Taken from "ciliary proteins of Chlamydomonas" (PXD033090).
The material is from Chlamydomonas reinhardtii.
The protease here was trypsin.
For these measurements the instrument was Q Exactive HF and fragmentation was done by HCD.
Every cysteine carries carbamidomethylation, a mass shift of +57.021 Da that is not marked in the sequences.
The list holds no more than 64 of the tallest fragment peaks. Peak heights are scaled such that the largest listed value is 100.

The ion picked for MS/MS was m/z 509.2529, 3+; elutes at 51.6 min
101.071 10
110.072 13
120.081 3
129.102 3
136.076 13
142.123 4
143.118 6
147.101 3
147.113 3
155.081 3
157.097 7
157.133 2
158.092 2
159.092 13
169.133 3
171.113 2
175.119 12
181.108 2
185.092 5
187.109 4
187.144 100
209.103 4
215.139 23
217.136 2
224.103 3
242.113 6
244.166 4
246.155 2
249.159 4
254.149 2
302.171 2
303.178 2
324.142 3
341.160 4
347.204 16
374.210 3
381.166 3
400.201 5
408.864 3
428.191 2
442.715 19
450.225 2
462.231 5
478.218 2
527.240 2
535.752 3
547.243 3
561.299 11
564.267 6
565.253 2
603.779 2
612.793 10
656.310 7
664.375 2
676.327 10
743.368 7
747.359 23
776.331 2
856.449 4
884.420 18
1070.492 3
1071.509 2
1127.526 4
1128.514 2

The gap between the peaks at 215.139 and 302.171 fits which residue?
That is a gap of 87.032, so it matches serine (S) (residue mass 87.032).

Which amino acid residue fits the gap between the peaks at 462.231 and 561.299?
Measured gap 99.068 versus residue mass 99.068: a match to valine (V).

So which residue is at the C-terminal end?
Arginine, i.e. R.

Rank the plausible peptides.
TLSPGWHADVDTAR, 99%

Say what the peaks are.
187.144 a2
747.359 y7
215.139 b2
442.715 y8 2+
884.420 y8
347.204 y3
110.072 immonium H
159.092 immonium W
175.119 y1
561.299 y5
612.793 y11 2+
676.327 y6
157.097 int. SP-CO
656.310 y12 2+
564.267 y10 2+
242.113 int. SPG
185.092 int. SP
462.231 y4
209.103 int. HA
1127.526 y10
341.160 int. PGW
535.752 y9 2+
155.081 int. PG
224.103 int. SPG-H2O
408.864 y11 3+
381.166 int. GWH
1070.492 y9
527.240 y9-NH3 2+
302.171 b3
158.092 y1-NH3
603.779 y11-H2O 2+
428.191 int. SPGW
478.218 int. PGWH
246.155 y2
181.108 int. HA-CO